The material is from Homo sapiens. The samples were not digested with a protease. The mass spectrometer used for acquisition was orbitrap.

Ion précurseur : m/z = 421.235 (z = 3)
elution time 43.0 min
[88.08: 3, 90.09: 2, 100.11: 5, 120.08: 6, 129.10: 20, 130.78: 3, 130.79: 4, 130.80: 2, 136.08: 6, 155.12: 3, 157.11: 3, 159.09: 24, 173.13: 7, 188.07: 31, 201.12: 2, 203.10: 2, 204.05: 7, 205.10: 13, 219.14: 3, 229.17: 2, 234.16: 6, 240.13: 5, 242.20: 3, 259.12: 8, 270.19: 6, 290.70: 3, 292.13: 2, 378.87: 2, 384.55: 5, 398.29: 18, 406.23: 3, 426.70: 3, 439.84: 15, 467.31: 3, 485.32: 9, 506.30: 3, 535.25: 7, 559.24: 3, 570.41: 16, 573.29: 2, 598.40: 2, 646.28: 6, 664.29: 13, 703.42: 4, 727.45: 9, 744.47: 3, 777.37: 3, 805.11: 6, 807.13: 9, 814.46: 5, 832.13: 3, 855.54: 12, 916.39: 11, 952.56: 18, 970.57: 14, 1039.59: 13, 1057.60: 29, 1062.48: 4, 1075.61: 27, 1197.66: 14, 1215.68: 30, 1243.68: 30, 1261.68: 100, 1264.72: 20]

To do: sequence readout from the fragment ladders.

The uncharged mass of the precursor at m/z 421.235 (3+) is 1260.683 Da.

The y series is read from the C-terminus and starts from water plus a proton (19.018):
y1 205.10: +186.08 = W
y2 292.13: +87.03 = S
y4 535.25: +243.12 = a gap that may be D + K, or G + W, or R + S (this step gives no order)
y5 664.29: +129.04 = E
y6 777.37: +113.08 = L/I
From: last y ion; to: whole peptide (MH+); difference: 484.32 = a gap that this step does not resolve

For the b series, read from the N-terminus and start from a proton (1.007):
b2 270.19: +269.18 = a gap that may be L/I + R (this step gives no order)
b3 398.29: +128.10 = K
b4 485.32: +87.03 = S
b5 598.40: +113.08 = L/I
b6 727.45: +129.05 = E
b7 855.54: +128.09 = K
b8 970.57: +115.03 = D
b9 1057.60: +87.03 = S
Remainder from the last b ion to MH+ minus water: 186.08 = W

From these steps alone: [269.18]KSLEKDSW. Mass does not tell L from I, so L stands for either.

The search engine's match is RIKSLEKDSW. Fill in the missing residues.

RI weighs 269.185, for the gap of 269.18.
The whole peptide comes to 1260.683 Da, against 1260.683 measured.

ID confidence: 0.99
Interpreted peaks: {"159.09": "immonium W", "205.10": "y1", "234.16": "b4-H2O²⁺", "242.20": "a2", "259.12": "y4-H2O²⁺", "270.19": "b2", "290.70": "b5-H2O²⁺", "292.13": "y2", "398.29": "b3", "467.31": "b4-H2O", "485.32": "b4", "535.25": "y4", "570.41": "a5", "598.40": "b5", "646.28": "y5-H2O", "664.29": "y5", "727.45": "b6", "777.37": "y6", "855.54": "b7", "952.56": "b8-H2O", "970.57": "b8", "1039.59": "b9-H2O", "1057.60": "b9", "1261.68": "p"}